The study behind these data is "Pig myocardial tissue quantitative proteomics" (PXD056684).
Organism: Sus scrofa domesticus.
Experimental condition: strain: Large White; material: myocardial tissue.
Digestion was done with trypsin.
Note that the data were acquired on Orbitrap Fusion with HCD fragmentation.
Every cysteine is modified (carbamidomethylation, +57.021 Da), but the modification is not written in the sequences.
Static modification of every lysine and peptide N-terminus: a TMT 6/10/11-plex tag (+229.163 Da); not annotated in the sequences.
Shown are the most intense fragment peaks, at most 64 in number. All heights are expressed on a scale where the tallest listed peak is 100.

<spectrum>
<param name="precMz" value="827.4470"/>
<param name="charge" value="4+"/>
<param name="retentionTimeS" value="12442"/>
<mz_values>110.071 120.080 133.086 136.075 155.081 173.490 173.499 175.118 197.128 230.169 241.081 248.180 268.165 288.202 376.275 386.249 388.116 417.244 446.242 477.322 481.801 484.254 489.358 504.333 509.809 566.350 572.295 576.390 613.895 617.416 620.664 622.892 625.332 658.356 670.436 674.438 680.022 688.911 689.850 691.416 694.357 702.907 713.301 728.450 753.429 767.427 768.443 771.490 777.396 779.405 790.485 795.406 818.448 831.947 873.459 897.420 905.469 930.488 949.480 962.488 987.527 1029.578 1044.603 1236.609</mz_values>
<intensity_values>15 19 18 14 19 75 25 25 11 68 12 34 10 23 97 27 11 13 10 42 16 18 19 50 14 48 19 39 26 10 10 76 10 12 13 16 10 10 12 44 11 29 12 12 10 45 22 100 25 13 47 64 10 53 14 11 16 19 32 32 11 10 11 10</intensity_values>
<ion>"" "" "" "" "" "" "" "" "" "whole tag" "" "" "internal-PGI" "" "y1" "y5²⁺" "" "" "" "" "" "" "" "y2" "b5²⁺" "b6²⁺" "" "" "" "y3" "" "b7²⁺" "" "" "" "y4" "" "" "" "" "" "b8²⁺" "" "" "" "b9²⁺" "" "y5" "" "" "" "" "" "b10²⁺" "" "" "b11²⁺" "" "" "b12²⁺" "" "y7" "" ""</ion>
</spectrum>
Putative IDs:
1. KALCSLICEEM[Oxidation]NILGAEEPGIQK, probability 99%
Mods: oxidation on M11
Chemical formula: C134[13C]12H247N32[15N]3O44S3
Error: -1.6 ppm
Explained intensity: 42%
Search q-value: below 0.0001
Order not shown by the fragments: K1-S5, I13-A16